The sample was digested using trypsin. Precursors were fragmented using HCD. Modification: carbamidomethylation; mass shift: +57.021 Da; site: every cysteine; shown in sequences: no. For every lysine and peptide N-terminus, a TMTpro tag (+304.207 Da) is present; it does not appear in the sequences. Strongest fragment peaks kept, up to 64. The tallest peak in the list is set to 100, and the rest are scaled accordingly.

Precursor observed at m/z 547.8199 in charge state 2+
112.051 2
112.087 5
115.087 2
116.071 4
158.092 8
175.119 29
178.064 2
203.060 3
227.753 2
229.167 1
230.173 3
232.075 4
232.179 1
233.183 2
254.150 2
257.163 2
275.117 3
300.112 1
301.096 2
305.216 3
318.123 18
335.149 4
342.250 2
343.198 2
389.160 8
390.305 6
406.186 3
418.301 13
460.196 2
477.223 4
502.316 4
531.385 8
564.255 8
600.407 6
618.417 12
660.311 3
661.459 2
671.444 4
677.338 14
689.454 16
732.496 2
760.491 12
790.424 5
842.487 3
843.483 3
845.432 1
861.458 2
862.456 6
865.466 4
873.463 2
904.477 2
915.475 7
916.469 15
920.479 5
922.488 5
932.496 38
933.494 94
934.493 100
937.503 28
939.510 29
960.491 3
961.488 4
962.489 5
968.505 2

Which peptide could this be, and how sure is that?
LLSAACR - 0.99

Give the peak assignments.
175.12 = y1 +R | 335.15 = y2 +C | 406.19 = y3 +A | 477.22 = y4 +A | 564.26 = y5 +S | 677.34 = y6 +L | 418.30 = b1 +L | 531.39 = b2 +L | 618.42 = b3 +S | 689.45 = b4 +A | 760.49 = b5 +A | 158.09 = y1-17 | 318.12 = y2-17 | 389.16 = y3-17 | 460.20 = y4-17 | 660.31 = y6-17 | 600.41 = b3-18 | 671.44 = b4-18 | 390.31 = a1 | 661.46 = a4 | 732.50 = a5 | 343.20 = int(LSAA) | 112.09 = imm. R-17 | 305.22 = tag ion

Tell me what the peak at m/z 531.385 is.
The peak at m/z 531.385 is assigned to b2, which represents the first 2 residues (LL), charge 1+.

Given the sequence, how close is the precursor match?
The calculated m/z equals 547.8192; accordingly, the error equals +1.3 ppm.